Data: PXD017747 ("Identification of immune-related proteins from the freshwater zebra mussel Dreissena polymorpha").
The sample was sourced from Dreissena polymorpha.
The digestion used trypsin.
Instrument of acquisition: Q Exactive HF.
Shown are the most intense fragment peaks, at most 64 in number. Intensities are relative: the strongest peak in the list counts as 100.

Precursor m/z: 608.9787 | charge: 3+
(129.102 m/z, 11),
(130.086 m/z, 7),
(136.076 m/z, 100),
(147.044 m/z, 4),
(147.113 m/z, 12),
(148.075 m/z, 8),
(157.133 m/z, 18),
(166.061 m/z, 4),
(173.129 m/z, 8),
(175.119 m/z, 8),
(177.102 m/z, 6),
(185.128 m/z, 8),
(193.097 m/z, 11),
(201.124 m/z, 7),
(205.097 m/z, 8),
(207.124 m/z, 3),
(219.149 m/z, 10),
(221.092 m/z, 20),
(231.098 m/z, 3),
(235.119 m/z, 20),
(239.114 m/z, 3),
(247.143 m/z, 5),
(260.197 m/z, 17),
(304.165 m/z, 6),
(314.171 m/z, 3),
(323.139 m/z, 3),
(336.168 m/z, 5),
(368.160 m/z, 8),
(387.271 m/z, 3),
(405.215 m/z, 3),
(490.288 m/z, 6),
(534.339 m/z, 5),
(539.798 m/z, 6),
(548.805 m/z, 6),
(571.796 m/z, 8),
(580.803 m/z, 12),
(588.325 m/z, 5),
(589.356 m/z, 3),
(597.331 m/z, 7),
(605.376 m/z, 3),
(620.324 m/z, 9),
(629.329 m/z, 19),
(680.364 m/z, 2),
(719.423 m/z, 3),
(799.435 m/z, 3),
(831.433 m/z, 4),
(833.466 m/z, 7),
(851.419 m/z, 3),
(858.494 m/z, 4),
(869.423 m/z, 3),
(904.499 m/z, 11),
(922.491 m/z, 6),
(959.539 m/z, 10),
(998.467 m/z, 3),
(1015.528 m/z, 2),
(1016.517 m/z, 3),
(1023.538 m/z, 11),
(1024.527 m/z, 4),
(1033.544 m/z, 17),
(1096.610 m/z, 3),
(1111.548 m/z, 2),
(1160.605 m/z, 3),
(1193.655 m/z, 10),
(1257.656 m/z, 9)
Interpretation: YGFVTPHTSM[Oxidation]VVTELK (0.99)
Molecular formula: C83H129N19O25S; Calculated mass: 1823.9128 Da; Precursor error: +0.8 ppm; Intensity explained: 74%; Observed mass: 1823.914 Da; Order not shown by the fragments: V4-T5, S9-V11, T13-E14
Peak identities: {"imm(Y)": 136.08, "b2": 221.09, "int(PH)": 235.12, "y11^2": 629.33, "y2": 260.20, "y1": 147.11, "y10^2": 580.80, "y1-H2O": 129.10, "a2": 193.10, "y9": 1023.54, "y9-CH4SO": 959.54, "int(FV-CO)": 219.15, "y11-CH4SO": 1193.66, "y11": 1257.66, "y11-H2O^2": 620.32, "int(VT-CO)": 173.13, "int(GF)": 205.10, "b3": 368.16, "y10-H2O^2": 571.80, "y1-NH3": 130.09, "y11-CH4SO^2": 597.33, "int(VT)": 201.12, "int(GFV)": 304.17, "y10-CH4SO^2": 548.81, "int(GF-CO)": 177.10, "y4": 490.29, "y8": 922.49, "int(FV)": 247.14, "int(TPH)": 336.17, "y8-CH4SO": 858.49, "y15^2": 831.43, "y5": 589.36, "int(GFVT)": 405.22, "int(TE)": 231.10, "int(HT)": 239.11, "int(PH-CO)": 207.12, "y15-CH4SO^2": 799.44, "y10": 1160.61}
Further peaks fit a co-eluting peptide: AIEANNAFVIR (2+), giving y1 175.12, b2 185.13, b3 314.17, y3 387.27, y4 534.34, y5 605.38, y6 719.42, y7 833.47, y8 904.50, y9 1033.54